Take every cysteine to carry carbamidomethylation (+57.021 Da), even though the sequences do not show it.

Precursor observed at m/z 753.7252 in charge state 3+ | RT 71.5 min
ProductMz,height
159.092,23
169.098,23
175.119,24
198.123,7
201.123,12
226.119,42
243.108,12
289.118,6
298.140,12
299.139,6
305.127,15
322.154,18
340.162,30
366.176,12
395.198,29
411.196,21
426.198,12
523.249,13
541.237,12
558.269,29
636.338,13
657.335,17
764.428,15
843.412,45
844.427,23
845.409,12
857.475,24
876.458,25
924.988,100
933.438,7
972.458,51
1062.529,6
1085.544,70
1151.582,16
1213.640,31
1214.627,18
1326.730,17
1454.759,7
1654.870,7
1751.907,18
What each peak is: 175.12 y1, 395.20 y3, 558.27 y4, 657.34 y5, 843.41 y6, 972.46 y7, 1085.54 y8, 1213.64 y9, 1326.73 y10, 1454.76 y11, 1654.87 y13, 1751.91 y14, 876.46 y14++, 924.99 y15++, 169.10 b2, 411.20 b4, 933.44 b9, 541.24 y4-NH3, 198.12 int PQ-CO, 226.12 int PQ, 243.11 int QN, 298.14 int PAE, 340.16 int PQN, 426.20 int PAEQ, 523.25 int PPAEQ, 636.34 int PPAEQL, 159.09 imm. W
Interpretation: APQNPPAEQLKLEWVYGYR
Reliability: confident, 99%
Modified residues: none
Monoisotopic mass: 2258.1484 Da
Backbone bonds with an ion: 14 of 18
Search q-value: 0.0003
Taxon: Dreissena polymorpha
Measured neutral mass: 2258.154 Da
Stretches of unproven order: A1-P2, Q3-N4, A7-E8, G17-Y18

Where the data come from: This one is from Dreissena polymorpha. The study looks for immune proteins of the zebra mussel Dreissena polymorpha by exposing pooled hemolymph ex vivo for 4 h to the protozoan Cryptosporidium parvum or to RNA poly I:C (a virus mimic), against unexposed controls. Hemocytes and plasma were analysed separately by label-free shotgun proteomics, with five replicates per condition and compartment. Enzyme: trypsin. The experiment used Q Exactive HF as its mass spectrometer.